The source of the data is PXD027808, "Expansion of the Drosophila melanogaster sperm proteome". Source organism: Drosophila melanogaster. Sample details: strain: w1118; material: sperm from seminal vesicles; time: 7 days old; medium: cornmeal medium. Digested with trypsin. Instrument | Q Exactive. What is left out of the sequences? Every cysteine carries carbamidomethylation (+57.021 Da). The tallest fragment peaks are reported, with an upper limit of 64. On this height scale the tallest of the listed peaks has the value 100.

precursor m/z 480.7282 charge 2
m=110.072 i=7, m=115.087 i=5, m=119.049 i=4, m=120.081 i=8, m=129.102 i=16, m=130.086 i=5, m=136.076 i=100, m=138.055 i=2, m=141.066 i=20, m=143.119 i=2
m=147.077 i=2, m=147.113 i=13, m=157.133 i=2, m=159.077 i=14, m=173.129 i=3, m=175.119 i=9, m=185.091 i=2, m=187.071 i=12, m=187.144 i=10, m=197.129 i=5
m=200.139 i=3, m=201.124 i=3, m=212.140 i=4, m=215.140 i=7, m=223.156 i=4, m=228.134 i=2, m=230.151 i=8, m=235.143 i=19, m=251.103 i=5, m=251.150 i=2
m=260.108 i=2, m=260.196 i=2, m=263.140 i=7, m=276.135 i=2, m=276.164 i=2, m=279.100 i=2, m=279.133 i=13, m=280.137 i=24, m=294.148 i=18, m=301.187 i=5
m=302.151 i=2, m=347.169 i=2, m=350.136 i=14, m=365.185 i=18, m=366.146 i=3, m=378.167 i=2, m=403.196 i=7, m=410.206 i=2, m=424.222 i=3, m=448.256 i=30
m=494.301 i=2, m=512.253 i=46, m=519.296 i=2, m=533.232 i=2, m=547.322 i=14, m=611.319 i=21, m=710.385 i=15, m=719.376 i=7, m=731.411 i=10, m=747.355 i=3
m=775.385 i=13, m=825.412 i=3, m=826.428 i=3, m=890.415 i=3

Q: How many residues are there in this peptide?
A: 8 residues.

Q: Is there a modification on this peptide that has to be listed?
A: Yes, list oxidation on M7.

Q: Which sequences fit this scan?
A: {"ADYVFAM(ox)K": 0.99}

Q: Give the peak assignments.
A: imm(F) at 120.081 | y1-H2O at 129.102 | y1-NH3 at 130.086 | imm(Y) at 136.076 | y1 at 147.113 | a2 at 159.077 | b2 at 187.071 | y2-CH4SO at 230.151 | int(YV-CO) at 235.143 | int(DY-CO) at 251.103 | int(YV) at 263.140 | int(DY) at 279.100 | y2 at 294.148 | y3-CH4SO at 301.187 | b3 at 350.136 | y3 at 365.185 | int(FAM(ox)) at 366.146 | int(DYV) at 378.167 | int(YVF) at 410.206 | y4-CH4SO at 448.256 | y4 at 512.253 | y5-CH4SO at 547.322 | y5 at 611.319 | y6-CH4SO at 710.385 | y7-CH4SO at 825.412

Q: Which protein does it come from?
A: Dynein axonemal heavy chain 7 (Dhc36C, A0A6H2EJG3), residues 203 to 210.

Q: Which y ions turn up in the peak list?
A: y1, y2, y3, y4 and y5.

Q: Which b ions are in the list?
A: b2 and b3.